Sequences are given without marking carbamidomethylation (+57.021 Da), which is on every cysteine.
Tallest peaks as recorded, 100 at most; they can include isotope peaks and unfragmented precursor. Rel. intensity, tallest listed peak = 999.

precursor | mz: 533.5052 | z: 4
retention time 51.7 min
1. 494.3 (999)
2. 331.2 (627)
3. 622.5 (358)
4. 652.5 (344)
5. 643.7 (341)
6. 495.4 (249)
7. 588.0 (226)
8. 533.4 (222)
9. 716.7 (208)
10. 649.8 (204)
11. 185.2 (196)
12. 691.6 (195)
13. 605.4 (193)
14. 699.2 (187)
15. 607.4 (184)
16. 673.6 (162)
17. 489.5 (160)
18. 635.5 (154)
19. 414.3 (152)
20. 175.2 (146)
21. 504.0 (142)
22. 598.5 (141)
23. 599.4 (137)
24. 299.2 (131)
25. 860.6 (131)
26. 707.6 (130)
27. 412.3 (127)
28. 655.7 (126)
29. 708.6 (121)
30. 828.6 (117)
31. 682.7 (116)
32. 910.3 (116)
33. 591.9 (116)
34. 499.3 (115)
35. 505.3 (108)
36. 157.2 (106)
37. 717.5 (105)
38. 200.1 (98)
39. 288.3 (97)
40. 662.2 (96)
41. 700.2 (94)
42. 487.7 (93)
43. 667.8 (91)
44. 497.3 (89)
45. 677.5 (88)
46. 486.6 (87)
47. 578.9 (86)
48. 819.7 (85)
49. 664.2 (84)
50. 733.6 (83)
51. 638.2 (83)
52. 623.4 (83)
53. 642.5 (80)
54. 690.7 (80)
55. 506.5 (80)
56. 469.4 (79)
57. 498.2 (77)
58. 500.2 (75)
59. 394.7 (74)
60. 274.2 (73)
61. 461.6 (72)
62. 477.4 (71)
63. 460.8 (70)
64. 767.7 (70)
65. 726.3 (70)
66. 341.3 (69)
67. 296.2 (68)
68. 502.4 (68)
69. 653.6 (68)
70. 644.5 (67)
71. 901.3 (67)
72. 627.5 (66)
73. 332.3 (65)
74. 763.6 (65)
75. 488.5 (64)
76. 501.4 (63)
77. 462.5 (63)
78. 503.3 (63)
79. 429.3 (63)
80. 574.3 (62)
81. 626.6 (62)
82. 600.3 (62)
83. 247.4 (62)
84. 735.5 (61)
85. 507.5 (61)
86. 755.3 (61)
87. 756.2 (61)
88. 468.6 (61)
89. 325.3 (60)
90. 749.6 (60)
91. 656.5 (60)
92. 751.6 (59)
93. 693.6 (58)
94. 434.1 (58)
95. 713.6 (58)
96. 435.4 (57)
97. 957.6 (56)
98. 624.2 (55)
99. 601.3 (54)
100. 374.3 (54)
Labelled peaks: {"175.2": "y(1)", "274.2": "y(2)", "331.2": "y(3)", "494.3": "y(4)", "622.5": "y(5)", "588.0": "y(10)++", "652.5": "y(11)++", "860.6": "y(15)++", "910.3": "y(16)++", "185.2": "b(2)", "412.3": "b(4)", "598.5": "b(6)", "828.6": "b(8)", "957.6": "b(9)", "691.6": "b(13)++", "755.3": "b(14)++", "819.7": "b(15)++", "605.4": "y(5)-NH3", "296.2": "b(3)-NH3", "495.4": "y(4) isotope", "623.4": "y(5) isotope"}
Likeliest peptide: LAKVDATEESDLAQQYGVR with a calcium ion in place of two protons (+37.947 Da) (unlocalised)
Chance of being right: 90%
Other candidates: none
Observed mass: 2129.992 Da

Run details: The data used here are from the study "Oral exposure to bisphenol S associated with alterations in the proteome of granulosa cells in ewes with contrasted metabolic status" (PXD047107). The sample comes from Ovis aries. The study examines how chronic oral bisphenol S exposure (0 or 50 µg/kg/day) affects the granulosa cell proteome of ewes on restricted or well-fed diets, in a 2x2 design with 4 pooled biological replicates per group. Experimental condition: strain: Ile-de-France; material: granulosa cells from preovulatory follicles; fraction: gel band 2. Cleaved with trypsin. Data were collected on LTQ Orbitrap Velos. Fragment m/z values are accurate only to about 0.5.